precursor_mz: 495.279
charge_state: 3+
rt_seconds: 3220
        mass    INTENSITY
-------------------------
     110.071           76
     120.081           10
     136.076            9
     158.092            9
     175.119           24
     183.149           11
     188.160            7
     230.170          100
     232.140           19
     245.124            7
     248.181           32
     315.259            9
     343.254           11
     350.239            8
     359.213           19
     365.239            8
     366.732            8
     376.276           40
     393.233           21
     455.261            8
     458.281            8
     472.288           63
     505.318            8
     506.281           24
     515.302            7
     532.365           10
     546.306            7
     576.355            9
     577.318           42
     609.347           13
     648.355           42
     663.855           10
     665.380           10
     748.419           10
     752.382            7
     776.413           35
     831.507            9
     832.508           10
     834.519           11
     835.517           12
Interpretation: [+229.1629]-EFAAQVHPLSR
Estimated confidence: 0.99
Molecular formula: C64[13C]4H107N18[15N]O18
From protein: Rho guanine nucleotide exchange factor 28 (Arhgef28, P97433)
Location: 746-756
Neutral mass: 1482.815 Da
Order taken from the database: P8-S10
Peak labels: imm(H) = 110.07 | imm(F) = 120.08 | y1-NH3 = 158.09 | y1 = 175.12 | cleaved tag = 230.17 | y2-NH3 = 245.12 | b1 = 359.21 | y4-NH3 = 455.26 | y4 = 472.29 | b2 = 506.28 | b3 = 577.32 | y5 = 609.35 | b4 = 648.36 | a5 = 748.42 | b5 = 776.41

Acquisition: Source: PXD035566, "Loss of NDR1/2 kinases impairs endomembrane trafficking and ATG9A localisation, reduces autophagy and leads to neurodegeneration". Source species: Mus musculus. Sample details: strain: C57BL/6J background; material: hippocampus; time: postnatal day 20; extract: total proteome (phospho-enrichment flow-through), high-pH reversed-phase fraction; tmt mix: 5 control and 5 Ndr1/2 double knockout hippocampi; fraction: high-pH fraction 4. The peptides result from digestion with trypsin. Fragment spectra were generated by HCD and measured on Orbitrap Eclipse.